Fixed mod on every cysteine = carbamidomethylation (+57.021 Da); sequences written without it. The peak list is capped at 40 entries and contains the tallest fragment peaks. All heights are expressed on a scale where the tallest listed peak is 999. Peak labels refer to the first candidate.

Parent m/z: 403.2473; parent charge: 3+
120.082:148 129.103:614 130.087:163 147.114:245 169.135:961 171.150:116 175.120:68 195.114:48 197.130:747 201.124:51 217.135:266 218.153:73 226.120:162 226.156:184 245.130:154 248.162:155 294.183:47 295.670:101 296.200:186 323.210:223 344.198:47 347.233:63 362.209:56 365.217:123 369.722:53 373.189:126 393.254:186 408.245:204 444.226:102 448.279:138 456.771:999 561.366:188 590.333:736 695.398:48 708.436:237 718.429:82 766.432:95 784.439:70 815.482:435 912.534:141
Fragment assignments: [(147.114, "y(1)+"), (218.153, "y(2)+"), (365.217, "y(3)+"), (590.333, "y(5)+"), (295.670, "y(5)++"), (718.429, "y(6)+"), (815.482, "y(7)+"), (408.245, "y(7)++"), (912.534, "y(8)+"), (456.771, "y(8)++"), (197.130, "b(2)+"), (296.200, "b(3)+"), (393.254, "b(4)+"), (129.103, "y(1)-H2O+"), (130.087, "y(1)-NH3+"), (201.124, "y(2)-NH3+"), (169.135, "a(2)+"), (195.114, "PP internal"), (226.120, "PQ internal"), (226.156, "PK internal"), (294.183, "VPP internal"), (323.210, "PPK internal"), (373.189, "PQF internal"), (444.226, "PQFA internal"), (695.398, "PPKPQF internal"), (120.082, "immonium F")]
Hits:
- PVVPPKPQFAK - confident
Modifications: none
Chemical formula: C59H94N14O13
Explained intensity: 81%
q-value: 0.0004
Termini: one end was not made by the enzyme

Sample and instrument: Synthetic tryptic peptides representing human proteins were made in pools of about 1,000 peptides and measured by LC-MS/MS. Runs differ by peptide pool and by fragmentation method (HCD, CID, ETD, EThCD), to build a spectral library for deep-learning spectrum prediction. The instrument in this experiment was Orbitrap Fusion ETD; ions were fragmented by HCD. The sample consists of synthetic peptides.